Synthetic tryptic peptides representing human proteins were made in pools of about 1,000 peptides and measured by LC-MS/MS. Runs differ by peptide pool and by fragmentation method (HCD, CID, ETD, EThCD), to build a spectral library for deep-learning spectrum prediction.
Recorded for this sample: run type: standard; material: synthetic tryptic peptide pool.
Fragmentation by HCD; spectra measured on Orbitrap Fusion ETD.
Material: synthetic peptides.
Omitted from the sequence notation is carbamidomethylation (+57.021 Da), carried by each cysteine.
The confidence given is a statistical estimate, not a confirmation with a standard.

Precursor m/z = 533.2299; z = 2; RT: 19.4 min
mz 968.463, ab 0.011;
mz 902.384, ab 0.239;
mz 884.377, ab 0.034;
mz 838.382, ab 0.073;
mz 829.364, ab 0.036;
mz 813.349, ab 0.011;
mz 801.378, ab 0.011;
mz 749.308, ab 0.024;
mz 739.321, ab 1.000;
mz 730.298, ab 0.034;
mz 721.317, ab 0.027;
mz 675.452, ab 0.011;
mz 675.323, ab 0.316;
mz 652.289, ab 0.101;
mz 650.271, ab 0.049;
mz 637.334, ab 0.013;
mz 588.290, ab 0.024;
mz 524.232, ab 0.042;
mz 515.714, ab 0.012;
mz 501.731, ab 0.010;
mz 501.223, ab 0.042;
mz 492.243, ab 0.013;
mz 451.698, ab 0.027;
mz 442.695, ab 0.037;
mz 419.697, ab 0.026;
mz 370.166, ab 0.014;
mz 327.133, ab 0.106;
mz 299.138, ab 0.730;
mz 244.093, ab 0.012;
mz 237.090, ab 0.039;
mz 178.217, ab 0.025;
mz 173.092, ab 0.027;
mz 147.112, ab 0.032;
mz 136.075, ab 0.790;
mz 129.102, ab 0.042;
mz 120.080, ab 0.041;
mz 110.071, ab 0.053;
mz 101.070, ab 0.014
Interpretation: YYSCRVM[+15.9949]A, very strong
Modifications: oxidation on M7 | Monoisotopic mass: 1064.4419 Da | Matched intensity: 90% | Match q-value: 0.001 | Precursor neutral mass: 1064.445 Da
Fragment matches: y2 at 237.09 | y5 at 652.29 | y6 at 739.32 | y6^2 at 370.17 | y7 at 902.38 | y7^2 at 451.70 | b2 at 327.13 | b5 at 730.30 | b6 at 829.36 | y2-CH4SO at 173.09 | y5-CH4SO at 588.29 | y6-CH4SO at 675.32 | y6-H2O at 721.32 | y7-CH4SO at 838.38 | y7-H2O at 884.38 | y7-CH4SO^2 at 419.70 | y7-H2O^2 at 442.70 | a2 at 299.14 | a6 at 801.38 | prec-CH4SO^2 at 501.22 | Imm-Y at 136.08 | prec-CH4SO^2 isotope at 501.73